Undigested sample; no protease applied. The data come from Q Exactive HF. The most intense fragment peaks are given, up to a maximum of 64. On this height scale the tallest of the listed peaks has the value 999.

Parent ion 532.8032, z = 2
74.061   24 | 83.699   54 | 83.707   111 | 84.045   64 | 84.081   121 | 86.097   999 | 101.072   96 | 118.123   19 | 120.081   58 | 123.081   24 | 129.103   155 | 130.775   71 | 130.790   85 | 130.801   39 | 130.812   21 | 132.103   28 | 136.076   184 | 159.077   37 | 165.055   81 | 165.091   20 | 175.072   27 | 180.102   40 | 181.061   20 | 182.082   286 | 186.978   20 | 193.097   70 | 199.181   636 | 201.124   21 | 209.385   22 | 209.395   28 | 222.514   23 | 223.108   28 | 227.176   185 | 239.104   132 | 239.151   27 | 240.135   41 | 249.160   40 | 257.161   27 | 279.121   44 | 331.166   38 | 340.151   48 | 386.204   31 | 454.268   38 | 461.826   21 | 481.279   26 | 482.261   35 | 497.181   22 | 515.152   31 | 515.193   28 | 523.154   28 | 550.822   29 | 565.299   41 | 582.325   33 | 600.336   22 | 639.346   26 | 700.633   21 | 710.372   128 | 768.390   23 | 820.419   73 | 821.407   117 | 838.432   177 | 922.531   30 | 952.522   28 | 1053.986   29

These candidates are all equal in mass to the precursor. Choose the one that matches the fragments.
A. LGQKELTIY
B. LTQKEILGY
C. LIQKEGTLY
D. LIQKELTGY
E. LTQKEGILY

D, namely LIQKELTGY. Series b and y, matched ions: 1 for A, 3 for B, 4 for C, 6 for D and 2 for E.

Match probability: 0.98
Identified fragments: y1 182.082, y2 239.104, y3 340.151, y6 710.372, y7 838.432, b2 227.176, y7-H2O 820.419, y7-NH3 821.407, a2 199.181, internal TG 159.077, internal QK 257.161, internal QKE 386.204, imm(T) 74.061, imm(E-H2O) 84.045, imm(K-NH3) 84.081, imm(L/I) 86.097, imm(Q) 101.072, imm(Y) 136.076